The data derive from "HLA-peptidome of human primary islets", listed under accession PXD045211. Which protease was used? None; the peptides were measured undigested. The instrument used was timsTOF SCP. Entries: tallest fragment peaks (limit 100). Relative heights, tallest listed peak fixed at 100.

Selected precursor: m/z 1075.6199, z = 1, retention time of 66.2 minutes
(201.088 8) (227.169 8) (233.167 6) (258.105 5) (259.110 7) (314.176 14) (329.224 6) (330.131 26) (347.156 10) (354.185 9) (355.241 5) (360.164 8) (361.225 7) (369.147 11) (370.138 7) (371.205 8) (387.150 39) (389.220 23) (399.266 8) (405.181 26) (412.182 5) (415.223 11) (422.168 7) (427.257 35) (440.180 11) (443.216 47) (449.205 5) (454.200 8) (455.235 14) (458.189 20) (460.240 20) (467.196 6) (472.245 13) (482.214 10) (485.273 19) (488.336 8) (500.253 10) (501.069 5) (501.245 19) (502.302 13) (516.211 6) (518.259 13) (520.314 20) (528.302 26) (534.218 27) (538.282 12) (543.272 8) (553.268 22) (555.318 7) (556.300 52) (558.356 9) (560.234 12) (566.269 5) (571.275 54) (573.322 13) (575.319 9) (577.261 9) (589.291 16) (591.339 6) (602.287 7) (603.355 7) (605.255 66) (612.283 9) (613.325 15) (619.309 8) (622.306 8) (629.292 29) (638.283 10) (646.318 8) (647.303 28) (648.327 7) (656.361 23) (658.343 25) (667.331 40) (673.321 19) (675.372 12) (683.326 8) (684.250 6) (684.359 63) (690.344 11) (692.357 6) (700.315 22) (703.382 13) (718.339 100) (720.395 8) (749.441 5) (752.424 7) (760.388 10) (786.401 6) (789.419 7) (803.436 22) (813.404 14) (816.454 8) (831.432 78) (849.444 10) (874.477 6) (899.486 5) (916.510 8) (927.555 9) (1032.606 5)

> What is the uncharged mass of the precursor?
1074.613 Da, i.e. (m/z − 1.00728) × 1.

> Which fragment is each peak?
y(4) at 520.314 | y(7) +AEE at 849.444 | b(4) at 427.257 | b(5) +E at 556.300 | b(6) +Q at 684.359 | b(7) +F at 831.432 | y(4)-H2O at 502.302 | y(6)-H2O at 760.388 | b(5)-H2O at 538.282 | b(6)-NH3 at 667.331 | a(4) at 399.266 | a(5) at 528.302 | a(6) at 656.361 | a(7) at 803.436 | internal-LAE at 314.176 | internal-AEE at 330.131 | internal-EEQ-H2O at 369.147 | internal-EEQ at 387.150 | internal-QFI at 389.220 | internal-EQF at 405.181 | internal-LAEE at 443.216 | internal-AEEQ at 458.189 | internal-EQFI at 518.259 | internal-EEQF at 534.218

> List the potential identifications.
ILAEEQFIL, 99%

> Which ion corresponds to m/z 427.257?
For m/z 427.257, the assignment is b(4): the first 4 residues (ILAE), charge 1+.

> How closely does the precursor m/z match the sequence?
The m/z should be 1075.6034 in theory, so the error is +15.4 ppm.

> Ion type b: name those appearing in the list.
b4, b5, b6 and b7.